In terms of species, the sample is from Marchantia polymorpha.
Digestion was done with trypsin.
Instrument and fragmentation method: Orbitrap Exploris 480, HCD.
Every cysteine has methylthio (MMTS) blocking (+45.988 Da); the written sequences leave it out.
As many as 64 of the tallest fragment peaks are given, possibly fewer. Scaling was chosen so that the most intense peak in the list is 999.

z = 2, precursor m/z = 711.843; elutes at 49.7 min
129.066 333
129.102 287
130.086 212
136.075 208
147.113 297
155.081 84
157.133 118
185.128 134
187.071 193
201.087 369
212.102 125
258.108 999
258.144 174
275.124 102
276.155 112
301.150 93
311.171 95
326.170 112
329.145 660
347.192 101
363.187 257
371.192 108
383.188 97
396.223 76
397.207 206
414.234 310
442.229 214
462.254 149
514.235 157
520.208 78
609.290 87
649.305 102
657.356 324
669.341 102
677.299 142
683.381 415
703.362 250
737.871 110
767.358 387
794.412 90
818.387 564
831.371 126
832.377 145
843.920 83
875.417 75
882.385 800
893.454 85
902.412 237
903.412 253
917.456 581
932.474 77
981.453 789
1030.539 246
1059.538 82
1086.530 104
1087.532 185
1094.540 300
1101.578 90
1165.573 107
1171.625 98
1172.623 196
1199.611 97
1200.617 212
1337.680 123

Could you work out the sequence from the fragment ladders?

The neutral mass calculated from the precursor m/z 711.843 and charge 2+ is 1421.671 Da.

Here is the y series, read from the C-terminus and starting from water plus a proton (19.018):
y1 147.113: +128.095 = K
y2 276.155: +129.042 = E
y3 363.187: +87.032 = S
y4 462.254: +99.067 = V
y5 609.290: +147.036 = M(+15.99)
y7 767.358: +158.068 = perhaps A + S, or G + T (order unknown)
y8 882.385: +115.027 = D
y9 981.453: +99.068 = V
y10 1094.540: +113.087 = L/I
y11 1165.573: +71.033 = A
Remainder from the last y ion to MH+: 257.11 = perhaps A + W, or E + Q (order unknown)

b series, read from the N-terminus, beginning at a proton (1.007):
b 129.066: +128.059 = perhaps Q, or A + G (order unknown)
b 258.108: +129.042 = E
b 329.145: +71.037 = A
b 442.229: +113.084 = L/I

So far the sequence reads <128.059>EALVD<158.068>M[Oxidation]VSEK, with masses in place of the unread parts. Mass does not tell L from I, so L stands for either.

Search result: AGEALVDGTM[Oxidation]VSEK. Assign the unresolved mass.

128.059: AG, 128.059 by calculation
158.068: GT, 158.069 by calculation
The peptide's calculated mass is 1421.671 Da.

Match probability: 0.99
Peak assignments:
* 129.066 = b2
* 129.102 = y1-H2O
* 130.086 = y1-NH3
* 147.113 = y1
* 157.133 = internal AL-CO
* 185.128 = internal AL
* 187.071 = internal GE
* 201.087 = internal EA
* 258.108 = b3
* 258.144 = y2-H2O
* 276.155 = y2
* 301.150 = a4
* 329.145 = b4
* 363.187 = y3
* 371.192 = internal GEAL
* 414.234 = a5
* 442.229 = b5
* 462.254 = y4
* 609.290 = y5
* 703.362 = y7-CH4SO
* 767.358 = y7
* 818.387 = y8-CH4SO
* 882.385 = y8
* 917.456 = y9-CH4SO
* 981.453 = y9
* 1030.539 = y10-CH4SO
* 1094.540 = y10
* 1101.578 = y11-CH4SO
* 1165.573 = y11
Likely also present: RDQNYPGAIAIHHPNVAEK/3 at m/z 710.70, with y3 347.192, b4 514.235, y6 657.356, b5 677.299, y7 794.412, b7 831.371, b8 902.412, b10 1086.530, b11 1199.611